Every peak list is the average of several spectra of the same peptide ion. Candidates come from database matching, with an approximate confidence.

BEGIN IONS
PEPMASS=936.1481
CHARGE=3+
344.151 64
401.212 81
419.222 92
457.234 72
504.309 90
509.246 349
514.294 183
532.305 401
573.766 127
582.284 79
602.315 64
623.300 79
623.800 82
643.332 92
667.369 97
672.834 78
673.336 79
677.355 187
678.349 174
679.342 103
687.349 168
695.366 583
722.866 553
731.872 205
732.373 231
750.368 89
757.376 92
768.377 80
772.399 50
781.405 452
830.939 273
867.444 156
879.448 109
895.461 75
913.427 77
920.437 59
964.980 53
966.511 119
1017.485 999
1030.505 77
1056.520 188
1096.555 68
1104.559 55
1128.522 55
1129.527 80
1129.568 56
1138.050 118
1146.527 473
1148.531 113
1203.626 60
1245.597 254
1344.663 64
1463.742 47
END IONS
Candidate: LGFTIYPSPQVSTAVVEPYNSVLSTH
Reliability: 99%
Lower-ranked matches: nothing close
Modified residues: none
Bond coverage: 15 of 25
Order taken from the database: L1-T4, P7-S8, P9-Q10, S12-A14, S21-V22, S24-H26
Ion assignments: 344.151 y3; 401.212 b4-H2O; 419.222 b4; 457.234 y4; 504.309 a5; 509.246 y9++; 514.294 b5-H2O; 532.305 b5; 573.766 y10++; 623.300 y11++; 623.800 y11++ isotope; 643.332 y6; 667.369 a6; 672.834 y12++; 673.336 y12++ isotope; 677.355 b6-H2O; 695.366 b6; 750.368 y14-NH3++; 757.376 y7; 879.448 b8; 920.437 y8; 1017.485 y9; 1056.520 y20++; 1104.559 b10; 1128.522 y10-H2O; 1138.050 y21++; 1146.527 y10; 1203.626 b11; 1245.597 y11; 1344.663 y12

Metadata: The specimen is from Zea mays. Method used for fragmentation: CID.